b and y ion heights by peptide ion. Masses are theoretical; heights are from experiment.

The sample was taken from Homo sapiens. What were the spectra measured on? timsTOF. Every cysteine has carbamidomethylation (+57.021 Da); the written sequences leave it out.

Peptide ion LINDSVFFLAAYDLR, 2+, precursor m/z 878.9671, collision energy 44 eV
288.20 90 y2
456.25 73 b4
543.28 70 b5
566.29 49 y4
637.33 91 y5
642.35 79 b6
708.37 87 y6
821.45 94 y7
968.52 49 y8
1115.59 56 y9
1214.66 65 y10
1301.69 100 y11

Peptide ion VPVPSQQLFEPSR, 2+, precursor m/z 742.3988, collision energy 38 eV
296.20 75 b3
359.20 63 y3
480.28 84 b5
608.34 100 b6
635.31 88 y5
748.40 59 y6
849.48 88 b8
876.46 59 y7
1004.52 69 y8
1091.55 80 y9
1188.60 53 y10
1287.67 84 y11

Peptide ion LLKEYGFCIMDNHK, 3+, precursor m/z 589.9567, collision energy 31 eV
227.18 100 b2
398.21 95 y3
484.31 49 b4
513.24 56 y4
532.74 53 y8++
644.28 63 y5
707.30 85 y11++
757.37 39 y6
771.35 79 y12++
827.89 56 y13++
851.47 74 b7
917.40 20 y7
1011.50 22 b8
1064.47 57 y8
1121.49 83 y9

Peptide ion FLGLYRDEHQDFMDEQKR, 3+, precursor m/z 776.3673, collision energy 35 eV
431.27 31 b4
731.82 100 y11++
761.36 83 b12++
953.45 60 y7
1033.97 97 y16++
1068.48 36 y8
1131.56 44 b9
1196.54 56 y9

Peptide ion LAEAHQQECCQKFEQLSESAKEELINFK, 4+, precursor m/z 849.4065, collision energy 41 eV
294.18 52 y2
385.21 57 b4
408.22 53 y3
510.79 85 y8++
546.31 100 y9++
650.33 44 b6
763.43 50 y6
778.38 43 b7
818.43 76 y14++
892.48 22 y7
1020.57 34 y8
1067.46 51 b9
1108.99 45 b18++
1188.02 87 b20++

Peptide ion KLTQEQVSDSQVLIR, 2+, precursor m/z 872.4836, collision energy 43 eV
471.29 95 b4
500.36 71 y4
600.34 64 b5
715.45 51 y6
827.46 35 b7
917.51 72 y8
1016.57 11 y9
1144.63 32 y10
1273.67 100 y11

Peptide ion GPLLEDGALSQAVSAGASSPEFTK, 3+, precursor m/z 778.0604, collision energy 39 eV
381.25 23 b4
395.23 40 y3
398.20 23 y7++
510.29 15 b5
524.27 74 y4
541.26 64 y11++
621.32 55 y5
625.32 35 b6
708.36 23 y6
753.38 23 b8
795.39 100 y7
854.43 16 y18++
866.43 49 y8
866.46 26 b9
923.45 47 y9
953.49 14 b10
994.48 35 y10
1081.52 22 y11
1081.55 18 b11
1152.59 19 b12
1180.58 25 y12
1251.62 14 y13
1251.66 24 b13

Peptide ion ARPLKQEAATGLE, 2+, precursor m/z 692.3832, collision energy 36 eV
325.20 34 b3
419.21 45 y4
438.28 48 b4
490.25 65 y5
566.38 40 b5
690.33 58 y7
694.44 100 b6
823.48 51 b7
894.52 43 b8
965.55 44 b9
1066.60 41 b10
1123.62 40 b11
1156.62 47 y11
1236.71 15 b12

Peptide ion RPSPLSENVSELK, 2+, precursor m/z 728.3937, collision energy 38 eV
260.20 100 y2
476.27 52 y4
551.33 81 b5
575.34 95 y5
638.36 84 b6
767.40 75 b7
881.45 43 b8
905.46 48 y8
980.52 39 b9
1067.55 10 b10
1196.59 60 b11
1309.67 20 b12

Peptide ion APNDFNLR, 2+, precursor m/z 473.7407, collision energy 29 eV
288.20 12 y2
398.17 15 b4
402.25 13 y3
549.31 42 y4
664.34 68 y5
778.38 100 y6
875.44 17 y7

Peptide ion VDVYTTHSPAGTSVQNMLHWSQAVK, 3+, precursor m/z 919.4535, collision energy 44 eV
314.17 70 b3
317.22 61 y3
532.31 30 y5
578.28 23 b5
615.29 100 b12++
679.33 39 b6
718.39 36 y6
764.39 47 y13++
816.39 64 b7
855.45 54 y7
878.94 43 y16++
894.91 64 b17++
903.42 58 b8
927.47 21 y17++
951.46 34 b18++
968.53 44 y8
970.99 47 y18++
1019.99 47 b19++
1039.52 81 y19++
1090.04 87 y20++
1099.57 68 y9
1113.03 57 b20++
1140.56 70 y21++
1213.61 14 y10
1229.58 56 b12
1256.09 36 b23++
1316.61 20 b13
1329.14 9 y24++
1341.67 43 y11
1543.74 43 b15